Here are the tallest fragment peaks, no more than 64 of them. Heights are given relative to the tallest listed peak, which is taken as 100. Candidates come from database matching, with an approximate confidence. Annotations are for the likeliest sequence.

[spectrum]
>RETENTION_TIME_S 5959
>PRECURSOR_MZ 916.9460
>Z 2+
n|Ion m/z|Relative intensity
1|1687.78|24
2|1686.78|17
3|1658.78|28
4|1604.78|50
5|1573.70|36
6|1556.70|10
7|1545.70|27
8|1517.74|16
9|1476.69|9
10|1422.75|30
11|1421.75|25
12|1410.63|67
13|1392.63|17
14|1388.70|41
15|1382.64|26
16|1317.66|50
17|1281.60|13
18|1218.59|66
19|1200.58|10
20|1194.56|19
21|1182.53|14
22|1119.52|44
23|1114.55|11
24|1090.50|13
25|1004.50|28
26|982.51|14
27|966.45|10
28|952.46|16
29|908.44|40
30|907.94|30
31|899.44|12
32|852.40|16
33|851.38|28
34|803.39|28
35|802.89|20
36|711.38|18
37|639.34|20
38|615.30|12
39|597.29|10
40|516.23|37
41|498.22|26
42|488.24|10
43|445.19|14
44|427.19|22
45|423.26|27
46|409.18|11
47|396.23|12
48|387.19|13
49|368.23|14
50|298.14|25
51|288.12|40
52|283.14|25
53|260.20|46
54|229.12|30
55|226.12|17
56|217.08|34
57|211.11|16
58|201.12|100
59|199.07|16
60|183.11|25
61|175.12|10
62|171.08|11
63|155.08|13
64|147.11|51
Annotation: 147.11 [y1]; 199.07 [int SE-H2O]; 201.12 [a2]; 211.11 [b2-H2O]; 217.08 [int SE]; 229.12 [b2]; 260.20 [y2]; 288.12 [int SEA]; 298.14 [b3-H2O]; 387.19 [int VSEA]; 423.26 [y3]; 427.19 [b4-H2O]; 445.19 [b4]; 488.24 [a5]; 498.22 [b5-H2O]; 516.23 [b5]; 597.29 [b6-H2O]; 615.30 [b6]; 639.34 [y5]; 802.89 [y14++]; 803.39 [y14++ iso1]; 851.38 [b8]; 907.94 [p-H2O++]; 908.44 [p-H2O++ iso1]; 982.51 [y8]; 1119.52 [y9]; 1194.56 [b11]; 1200.58 [y10-H2O]; 1218.59 [y10]; 1281.60 [b12]; 1317.66 [y11]; 1382.64 [a13]; 1388.70 [y12]; 1392.63 [b13-H2O]; 1410.63 [b13]; 1517.74 [y13]; 1545.70 [a14]; 1573.70 [b14]; 1604.78 [y14]; 1658.78 [a15]; 1686.78 [b15]; 1687.78 [b15 iso1]
Top hit: EVSEAVVDTLESEYLK with a sodium ion in place of a proton (+21.982 Da); the site is not settled, 0.90
Protein match: Basement membrane-specific heparan sulfate proteoglycan core protein (HSPG2, P98160)
Residues: 110-125
Species: Homo sapiens
Neutral mass: 1831.877 Da

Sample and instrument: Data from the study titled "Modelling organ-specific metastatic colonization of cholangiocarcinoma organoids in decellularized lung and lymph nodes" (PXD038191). Species of origin: Homo sapiens. Protease for the digest: trypsin. Note that the data were acquired on Orbitrap Fusion Lumos with HCD fragmentation.